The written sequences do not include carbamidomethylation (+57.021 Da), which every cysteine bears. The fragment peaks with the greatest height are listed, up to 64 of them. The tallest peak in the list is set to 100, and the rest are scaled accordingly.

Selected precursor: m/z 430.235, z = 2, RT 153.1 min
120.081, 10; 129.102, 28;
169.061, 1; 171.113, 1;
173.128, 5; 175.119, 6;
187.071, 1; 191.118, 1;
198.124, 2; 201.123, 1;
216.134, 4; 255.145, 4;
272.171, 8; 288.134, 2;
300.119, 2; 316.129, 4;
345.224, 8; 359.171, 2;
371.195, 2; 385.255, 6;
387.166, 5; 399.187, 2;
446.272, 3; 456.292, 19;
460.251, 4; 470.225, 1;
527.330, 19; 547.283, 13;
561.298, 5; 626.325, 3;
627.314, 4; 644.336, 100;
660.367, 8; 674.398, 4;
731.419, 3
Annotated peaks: 175.119 y1 +R | 345.224 y3 +VA | 460.251 y4 +D | 547.283 y5 +S | 644.336 y6 +P | 216.134 b2 +SK | 626.325 y6-H2O | 627.314 y6-NH3 | 198.124 b2-H2O | 171.113 internal VA | 300.119 internal PSD | 399.187 internal PSDV | 470.225 internal PSDVA
Candidate: SKPSDVAR
Probability: 0.99
Modified residues: none
Chemical formula: C35H62N12O13
Calculated monoisotopic mass: 858.4559 Da
Matched intensity: 51%
Backbone bonds with an ion: 5 of 7
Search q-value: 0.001
Taxon: Schaalia odontolytica
Measured neutral mass: 858.455 Da
Order taken from the database: S1-K2, V6-A7

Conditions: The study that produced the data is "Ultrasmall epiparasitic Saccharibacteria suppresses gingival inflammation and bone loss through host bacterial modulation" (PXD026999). The biological source of the sample is Schaalia odontolytica. Conditions of this sample: material: cell wall; medium: brain heart infusion (BHI) broth; time: 24 h growth; extract: mutanolysin-released cell wall proteins. Proteins were digested with trypsin. Measured on Orbitrap Fusion.